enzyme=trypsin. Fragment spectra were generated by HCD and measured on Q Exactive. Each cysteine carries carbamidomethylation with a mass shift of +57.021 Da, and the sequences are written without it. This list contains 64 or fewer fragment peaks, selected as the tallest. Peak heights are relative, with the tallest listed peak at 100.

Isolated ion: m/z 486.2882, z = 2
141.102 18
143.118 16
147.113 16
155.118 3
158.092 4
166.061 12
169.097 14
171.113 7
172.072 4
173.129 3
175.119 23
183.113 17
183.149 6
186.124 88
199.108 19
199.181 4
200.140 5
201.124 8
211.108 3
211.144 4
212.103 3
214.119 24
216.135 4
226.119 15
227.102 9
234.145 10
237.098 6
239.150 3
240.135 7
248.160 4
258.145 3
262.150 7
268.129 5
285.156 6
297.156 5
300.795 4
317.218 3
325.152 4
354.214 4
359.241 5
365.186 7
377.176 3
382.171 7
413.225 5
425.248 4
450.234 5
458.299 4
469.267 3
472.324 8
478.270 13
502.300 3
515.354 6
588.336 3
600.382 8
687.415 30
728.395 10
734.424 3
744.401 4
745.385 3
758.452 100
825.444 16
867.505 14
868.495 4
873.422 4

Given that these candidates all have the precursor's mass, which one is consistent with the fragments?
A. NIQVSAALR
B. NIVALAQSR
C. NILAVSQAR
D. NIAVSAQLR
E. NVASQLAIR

Choose E, NVASQLAIR.

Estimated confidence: 90%
Fragment ions: 143.12: internal VA-CO, 158.09: y_1-NH3, 171.11: internal VA, 175.12: y_1, 186.12: a_2, 214.12: b_2, 240.14: internal VAS-H2O, 258.15: internal VAS, 268.13: b_3-NH3, 285.16: b_3, 359.24: y_3, 472.32: y_4, 600.38: y_5, 687.42: y_6, 758.45: y_7